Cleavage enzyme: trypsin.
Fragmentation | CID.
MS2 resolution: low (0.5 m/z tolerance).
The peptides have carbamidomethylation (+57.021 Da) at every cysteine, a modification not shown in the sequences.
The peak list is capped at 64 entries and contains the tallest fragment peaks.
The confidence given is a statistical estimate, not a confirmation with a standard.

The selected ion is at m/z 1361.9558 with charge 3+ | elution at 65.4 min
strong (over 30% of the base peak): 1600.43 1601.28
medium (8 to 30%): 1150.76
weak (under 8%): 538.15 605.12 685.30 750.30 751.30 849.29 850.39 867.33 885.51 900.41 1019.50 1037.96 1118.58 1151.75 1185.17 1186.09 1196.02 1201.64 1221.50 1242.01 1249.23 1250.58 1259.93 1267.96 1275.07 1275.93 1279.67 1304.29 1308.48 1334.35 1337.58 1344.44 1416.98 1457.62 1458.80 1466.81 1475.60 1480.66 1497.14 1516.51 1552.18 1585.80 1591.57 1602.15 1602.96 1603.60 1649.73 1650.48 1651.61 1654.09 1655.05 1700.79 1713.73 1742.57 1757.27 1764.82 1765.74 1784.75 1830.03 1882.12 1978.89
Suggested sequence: EPEAEETVPAAEESDEAPEETEEKPEIVIETAPADFR, probability 0.99
Mods: none | Theoretical neutral mass: 4082.8492 Da | Mass error: -0.9 ppm | Matched intensity: 52% | Cleavages seen: 12 of 36 | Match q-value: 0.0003 | Precursor neutral mass: 4082.846 Da | Stretches of unproven order: E1-E5, E6-T7, P9-A10, E12-S14, D15-E16, P18-K24, P25-I27, I29-D35, F36-R37
Peaks accounted for: 538.15 is b5-H2O, 867.33 is b8-H2O, 885.51 is b8, 1019.50 is y9, 1118.58 is y10, 1150.76 is y20++, 1308.48 is y23++, 1457.62 is y13, 1458.80 is y13 iso1, 1480.66 is y26++, 1516.51 is y27++, 1600.43 is y29++, 1649.73 is y30++, 1713.73 is b16, 1764.82 is y32++, 1882.12 is b35++